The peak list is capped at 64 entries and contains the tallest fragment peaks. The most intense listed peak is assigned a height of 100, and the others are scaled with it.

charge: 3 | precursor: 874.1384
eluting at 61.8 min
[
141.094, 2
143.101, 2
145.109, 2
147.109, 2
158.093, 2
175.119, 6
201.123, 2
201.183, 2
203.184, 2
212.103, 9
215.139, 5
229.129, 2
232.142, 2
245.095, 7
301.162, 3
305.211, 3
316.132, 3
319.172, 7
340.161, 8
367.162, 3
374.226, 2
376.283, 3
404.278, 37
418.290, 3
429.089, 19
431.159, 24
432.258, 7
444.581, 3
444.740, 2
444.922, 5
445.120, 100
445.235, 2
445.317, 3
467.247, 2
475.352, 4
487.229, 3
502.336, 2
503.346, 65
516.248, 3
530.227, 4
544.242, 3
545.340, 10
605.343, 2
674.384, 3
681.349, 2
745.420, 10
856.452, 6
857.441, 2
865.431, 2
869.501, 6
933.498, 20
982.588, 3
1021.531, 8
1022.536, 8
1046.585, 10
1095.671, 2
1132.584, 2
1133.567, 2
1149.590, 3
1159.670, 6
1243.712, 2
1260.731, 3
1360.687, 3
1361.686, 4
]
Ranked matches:
1. (+304.21)-VVPM(+15.99)ADIITPNQFEAELLSGR | 0.99
PTMs: an iTRAQ 8-plex tag on the N-terminus and oxidation on M4 | Chemical formula: C109[13C]7H190N29[15N]O36S | Calculated monoisotopic mass: 2619.3885 Da | Mass error: +1.9 ppm | Bond coverage: 15 of 20 | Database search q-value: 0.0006 | Neutral mass: 2619.393 Da
Peak assignments:
y1: 175.119
y2: 232.142
y3: 319.172
y4: 432.258
y5: 545.340
y6: 674.384
y7: 745.420
y9: 1021.531
y10: 1149.590
y12: 1360.687
b1: 404.278
b2: 503.346
b6: 933.498
b7: 1046.585
b8: 1159.670
y1-NH3: 158.093
y3-H2O: 301.162
y8-H2O: 856.452
y8-NH3: 857.441
b6-CH4SO: 869.501
b7-CH4SO: 982.588
b8-CH4SO: 1095.671
a1: 376.283
a2: 475.352
int(LS): 201.123
int(PN): 212.103
int(IT): 215.139
int(PM(+15.99)): 245.095
int(PM(+15.99)A): 316.132
int(PNQ): 340.161
int(PM(+15.99)AD): 431.159
int(PNQF): 487.229
int(PM(+15.99)ADI): 544.242
intact tag: 305.211
y9 iso1: 1022.536
y12 iso1: 1361.686

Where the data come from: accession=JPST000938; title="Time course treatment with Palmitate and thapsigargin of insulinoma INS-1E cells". The specimen is from Rattus rattus. Conditions of this sample: material: INS-1E insulinoma cells; strain: INS-1E. Protease: trypsin. MS instrument: LTQ Orbitrap Velos | fragmentation: HCD.